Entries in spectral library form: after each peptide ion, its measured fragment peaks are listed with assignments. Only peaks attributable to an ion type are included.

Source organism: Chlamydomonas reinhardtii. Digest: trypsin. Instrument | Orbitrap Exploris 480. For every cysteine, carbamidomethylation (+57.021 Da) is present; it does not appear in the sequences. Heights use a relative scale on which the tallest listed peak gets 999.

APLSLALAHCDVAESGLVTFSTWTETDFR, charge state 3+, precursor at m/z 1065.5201
258.15 83 int SGL
322.19 808 y2+
351.20 75 b4-H2O+
482.30 91 b5+
538.26 188 y4+
575.29 157 b11++
624.83 212 b12++
660.34 126 b13++
666.42 78 b7+
667.31 148 y5+
724.87 199 b14++
759.38 116 b15-H2O++
768.35 434 y6+
787.89 296 b16-H2O++
796.89 209 b16++
853.44 103 b17++
874.52 83 b9+
954.43 435 y7+
1055.48 391 y8+
1142.51 767 y9+
1149.58 166 b11+
1248.64 340 b12+
1289.58 536 y10+
1319.68 257 b13+
1390.63 999 y11+
1448.72 207 b14+
1489.70 405 y12+
1592.77 205 b16+
1659.81 94 y14+
1705.86 157 b17+
1804.93 80 b18+
Estimated probability: 0.99